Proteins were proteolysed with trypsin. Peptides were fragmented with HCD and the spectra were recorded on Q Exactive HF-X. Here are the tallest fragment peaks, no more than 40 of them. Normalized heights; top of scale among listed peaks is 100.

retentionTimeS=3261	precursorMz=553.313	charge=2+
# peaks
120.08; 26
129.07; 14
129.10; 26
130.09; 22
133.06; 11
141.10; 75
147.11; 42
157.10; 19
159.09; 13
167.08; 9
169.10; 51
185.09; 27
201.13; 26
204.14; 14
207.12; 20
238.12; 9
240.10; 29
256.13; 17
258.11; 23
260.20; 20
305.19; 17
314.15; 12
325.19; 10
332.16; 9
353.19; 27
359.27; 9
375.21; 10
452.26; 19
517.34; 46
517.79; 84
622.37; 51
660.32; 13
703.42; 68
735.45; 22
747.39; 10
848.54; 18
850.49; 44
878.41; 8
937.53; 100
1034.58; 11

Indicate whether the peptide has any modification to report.
None.

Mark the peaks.
  147.11 y1 +K
  260.20 y2 +I
  359.27 y3 +V
  517.34 y5 +GT
  703.42 y6 +W
  850.49 y7 +F
  937.53 y8 +S
  1034.58 y9 +P
  517.79 y9^2
  169.10 b2 +AP
  256.13 b3 +S
  129.10 y1-18
  130.09 y1-17
  238.12 b3-18
  141.10 a2
  157.10 int(PS-28)
  167.08 int(PS-18)
  185.09 int(PS)
  201.13 int(TV)
  314.15 int(PSF-18)
  332.16 int(PSF)
  120.08 F immonium
  159.09 W immonium

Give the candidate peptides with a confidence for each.
APSFWGTVIK
Reliability: confident

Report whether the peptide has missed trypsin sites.
The peptide contains none.

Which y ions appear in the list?
y1, y2, y3, y5, y6, y7, y8 and y9.